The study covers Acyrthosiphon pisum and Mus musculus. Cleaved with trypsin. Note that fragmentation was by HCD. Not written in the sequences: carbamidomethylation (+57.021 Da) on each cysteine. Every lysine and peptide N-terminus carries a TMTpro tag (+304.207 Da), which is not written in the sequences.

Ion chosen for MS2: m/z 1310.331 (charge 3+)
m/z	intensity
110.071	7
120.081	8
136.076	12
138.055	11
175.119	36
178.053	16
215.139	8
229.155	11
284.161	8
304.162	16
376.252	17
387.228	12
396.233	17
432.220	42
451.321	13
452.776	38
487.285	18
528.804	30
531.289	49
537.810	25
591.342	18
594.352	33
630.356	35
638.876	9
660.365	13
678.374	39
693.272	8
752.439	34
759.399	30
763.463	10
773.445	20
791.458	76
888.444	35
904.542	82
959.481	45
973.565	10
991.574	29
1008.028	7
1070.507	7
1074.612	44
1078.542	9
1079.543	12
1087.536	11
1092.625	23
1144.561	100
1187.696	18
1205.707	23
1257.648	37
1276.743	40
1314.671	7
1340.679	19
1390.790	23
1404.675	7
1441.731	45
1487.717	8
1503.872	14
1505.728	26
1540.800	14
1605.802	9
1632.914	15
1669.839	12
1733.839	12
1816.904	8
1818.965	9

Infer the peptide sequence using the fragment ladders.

Precursor neutral mass is 3927.971 Da (m/z 1310.331, charge state 3+).

We read the y series from the C-terminus, starting from water plus a proton (19.018):
y1 175.119: +156.101 = R
y2 304.162: +129.043 = E
y3 432.220: +128.058 = Q
y4 531.289: +99.069 = V
y5 630.356: +99.067 = V
y6 759.399: +129.043 = E
y7 888.444: +129.045 = E
y8 959.481: +71.037 = A
y9 1087.536: +128.055 = Q
y10 1144.561: +57.025 = G
y11 1257.648: +113.087 = L/I
y12 1404.675: +147.027 = M(+15.99)
y13 1505.728: +101.053 = T
y15 1733.839: +228.111 = a gap that may be D + L/I, or E + V, or M + P (this step gives no order)
The gap from the last y ion to the whole peptide (MH+) is 2195.14, which corresponds to residues not identified by this step

In the b series, reading runs from the N-terminus and begins at a proton (1.007):
b1 376.252: +375.245 = A with the terminal +304.21
b? 591.342: +215.090 = a gap that may be N + T, or Q + S (this step gives no order)
b? 678.374: +87.032 = S
b? 791.458: +113.084 = L/I
b? 904.542: +113.084 = L/I
b? 991.574: +87.032 = S
b? 1092.625: +101.051 = T
b? 1205.707: +113.082 = L/I
b? 1276.743: +71.036 = A
b? 1390.790: +114.047 = N
b? 1503.872: +113.082 = L/I
b? 1632.914: +129.042 = E
b? 1818.965: +186.051 = a gap that may be A + D, or E + G (this step gives no order)

Across the two ladders, b 1818.965 to the complement of y 1733.839: 377.18 = residues not identified by this step

What the steps support is A[215.090]SLLSTLANLE[186.051][377.18][228.111]TM(ox)LGQAEEVVQER; they leave the rest open. Read L as L or I.

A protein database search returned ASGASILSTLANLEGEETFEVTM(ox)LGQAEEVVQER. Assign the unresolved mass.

Gap 215.090 -> SGA (215.091)
Gap 186.051 -> GE (186.064)
Gap 377.18 -> ETF (377.159)
Gap 228.111 -> EV (228.111)
The peptide's calculated mass is 3927.958 Da.

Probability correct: 99%
Marked peaks: 120.081 = Imm-F, 175.119 = y1, 215.139 = int TL, 304.162 = y2, 376.252 = b1, 432.220 = y3, 531.289 = y4, 591.342 = b4, 630.356 = y5, 660.365 = b5-H2O, 678.374 = b5, 759.399 = y6, 763.463 = a6, 773.445 = b6-H2O, 791.458 = b6, 888.444 = y7, 904.542 = b7, 959.481 = y8, 973.565 = b8-H2O, 991.574 = b8, 1070.507 = y9-NH3, 1074.612 = b9-H2O, 1087.536 = y9, 1092.625 = b9, 1144.561 = y10, 1187.696 = b10-H2O, 1205.707 = b10, 1257.648 = y11, 1276.743 = b11, 1340.679 = y12-CH4SO, 1390.790 = b12, 1404.675 = y12, 1441.731 = y13-CH4SO, 1487.717 = y13-H2O, 1503.872 = b13, 1505.728 = y13, 1540.800 = y14-CH4SO, 1632.914 = b14, 1669.839 = y15-CH4SO, 1733.839 = y15, 1816.904 = y16-CH4SO, 1818.965 = b16